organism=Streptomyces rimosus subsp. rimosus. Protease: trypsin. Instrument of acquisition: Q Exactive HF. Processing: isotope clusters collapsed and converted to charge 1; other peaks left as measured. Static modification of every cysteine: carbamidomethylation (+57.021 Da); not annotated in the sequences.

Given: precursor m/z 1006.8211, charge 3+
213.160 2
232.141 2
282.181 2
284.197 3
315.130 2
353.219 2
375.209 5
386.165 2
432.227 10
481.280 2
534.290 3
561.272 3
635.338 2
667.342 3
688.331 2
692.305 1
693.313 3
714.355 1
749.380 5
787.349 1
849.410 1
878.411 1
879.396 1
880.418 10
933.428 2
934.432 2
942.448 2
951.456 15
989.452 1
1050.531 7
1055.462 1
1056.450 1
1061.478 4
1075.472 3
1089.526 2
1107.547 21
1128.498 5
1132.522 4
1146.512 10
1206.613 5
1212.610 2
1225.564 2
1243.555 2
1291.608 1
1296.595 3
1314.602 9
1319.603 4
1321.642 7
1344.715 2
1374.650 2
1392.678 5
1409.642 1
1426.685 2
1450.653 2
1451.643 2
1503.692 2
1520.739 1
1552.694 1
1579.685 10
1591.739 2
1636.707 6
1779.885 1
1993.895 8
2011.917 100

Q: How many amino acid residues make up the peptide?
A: 32 residues long.

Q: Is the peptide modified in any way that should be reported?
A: Negative.

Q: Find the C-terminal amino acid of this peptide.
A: Lysine [K].

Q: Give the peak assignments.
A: y6 = 534.290, y7 +T = 635.338, y8 +N = 749.380, y9 +M = 880.418, y10 +A = 951.456, y11 +V = 1050.531, y12 +G = 1107.547, y13 +V = 1206.613, y14 +D = 1321.642, y15 +A = 1392.678, y16 +Q = 1520.739, b2 +LV = 213.160, b3 +A = 284.197, b7 = 688.331, b11 = 1075.472, b12 +A = 1146.512, b13 +P = 1243.555, b14 +A = 1314.602, y10-17 = 934.432, b12-18 = 1128.498, b14-18 = 1296.595, int PAL = 282.181, int QAD = 315.130, int APAL = 353.219, int AQAD = 386.165, int PALAQ = 481.280

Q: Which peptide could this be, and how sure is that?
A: LVAMTGDGTNDAPALAQADVGVAMNTGTSAAK
Probability correct: 0.99

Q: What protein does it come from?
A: Potassium-transporting ATPase ATP-binding subunit (kdpB2, A0ABY3Z5S6), residues 565 to 596; number of other genes with the same peptide: 1.

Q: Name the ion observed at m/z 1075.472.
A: The peak at m/z 1075.472 is assigned to b11, which represents the first 11 residues (LVAMTGDGTND), charge 1+.